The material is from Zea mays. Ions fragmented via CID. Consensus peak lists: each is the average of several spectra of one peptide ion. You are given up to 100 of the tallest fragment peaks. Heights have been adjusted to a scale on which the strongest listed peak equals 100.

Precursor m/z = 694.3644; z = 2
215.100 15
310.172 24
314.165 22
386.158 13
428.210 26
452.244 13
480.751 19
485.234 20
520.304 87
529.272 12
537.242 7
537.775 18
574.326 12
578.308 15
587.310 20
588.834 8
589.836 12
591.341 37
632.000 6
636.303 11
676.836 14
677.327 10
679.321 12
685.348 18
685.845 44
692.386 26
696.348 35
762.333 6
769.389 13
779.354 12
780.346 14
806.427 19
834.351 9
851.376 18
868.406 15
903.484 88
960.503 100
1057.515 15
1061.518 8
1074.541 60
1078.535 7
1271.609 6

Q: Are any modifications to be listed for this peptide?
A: No, none to report.

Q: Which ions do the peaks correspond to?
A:
310.172: y2
520.304: y4
591.341: y5
692.386: y6
806.427: y7
903.484: y8
452.244: y8++
960.503: y9
480.751: y9++
1074.541: y10
537.775: y10++
587.310: y11++
215.100: b2
314.165: b3
428.210: b4
485.234: b5
868.406: b9
1078.535: b11
1057.515: y10-NH3
578.308: y11-H2O++
1271.609: y12-NH3
636.303: y12-NH3++
779.354: b8-H2O
780.346: b8-NH3
851.376: b9-NH3
1061.518: b11-NH3
685.348: prec-H2O++
685.845: prec-NH3++
386.158: int DVNG

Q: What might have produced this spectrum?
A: VDVNGPNTAPIYK
Estimated probability: 0.99

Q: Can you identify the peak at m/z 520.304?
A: Peak at m/z 520.304, assigned y4: the last 4 residues (PIYK), charge 1+.

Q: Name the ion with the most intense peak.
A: Ion: y9. m/z: 960.503. Corresponds to the last 9 residues (GPNTAPIYK), charge 1+.

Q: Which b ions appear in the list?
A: b2, b3, b4, b5, b9 and b11.

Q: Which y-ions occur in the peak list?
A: y2, y4, y5, y6, y7, y8, y9, y10 and y11.